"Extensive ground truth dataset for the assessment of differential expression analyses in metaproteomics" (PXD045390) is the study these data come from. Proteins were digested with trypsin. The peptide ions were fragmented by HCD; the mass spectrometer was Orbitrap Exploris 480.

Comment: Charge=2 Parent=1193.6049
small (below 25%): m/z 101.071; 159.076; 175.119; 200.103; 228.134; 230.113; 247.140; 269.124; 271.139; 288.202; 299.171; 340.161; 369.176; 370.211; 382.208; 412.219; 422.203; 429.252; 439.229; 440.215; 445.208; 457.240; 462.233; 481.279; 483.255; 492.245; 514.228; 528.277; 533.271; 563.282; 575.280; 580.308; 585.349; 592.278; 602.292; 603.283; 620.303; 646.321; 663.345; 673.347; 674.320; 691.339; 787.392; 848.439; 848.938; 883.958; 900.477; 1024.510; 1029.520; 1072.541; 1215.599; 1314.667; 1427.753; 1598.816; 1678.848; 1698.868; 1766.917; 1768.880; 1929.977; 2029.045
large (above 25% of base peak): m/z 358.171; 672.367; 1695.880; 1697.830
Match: SAAQVYAPGNIVWELDSPAEIR
Reliability: 0.99
Modified residues: none | Mass error: -0.5 ppm | Explained intensity: 83% | Cleavages seen: 16 of 21 | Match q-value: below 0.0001 | Measured neutral mass: 2385.195 Da | Residues whose order the peaks leave open: S1-A2, G9-N10, S17-E20
Annotation:
* 101.071 = Q immonium
* 159.076 = b2
* 175.119 = y1
* 200.103 = int AQ
* 228.134 = int QV
* 230.113 = b3
* 269.124 = int PGN
* 271.139 = int AAQ
* 288.202 = y2
* 299.171 = int AQV
* 340.161 = b4-18
* 358.171 = b4
* 370.211 = int AAQV
* 382.208 = int PGNI
* 439.229 = b5-18
* 440.215 = b5-17
* 457.240 = b5
* 462.233 = int AQVY
* 481.279 = int PGNIV
* 602.292 = b6-18
* 603.283 = b6-17
* 620.303 = b6
* 663.345 = a7
* 672.367 = y6
* 674.320 = b7-17
* 691.339 = b7
* 787.392 = y7
* 848.439 = y15^2
* 848.938 = y15^2+i
* 883.958 = y16^2
* 900.477 = y8
* 1029.520 = y9
* 1072.541 = b11
* 1215.599 = y10
* 1314.667 = y11
* 1427.753 = y12
* 1598.816 = y14
* 1678.848 = y15-17
* 1695.880 = y15
* 1697.830 = b16-17
* 1766.917 = y16
* 1929.977 = y17
* 2029.045 = y18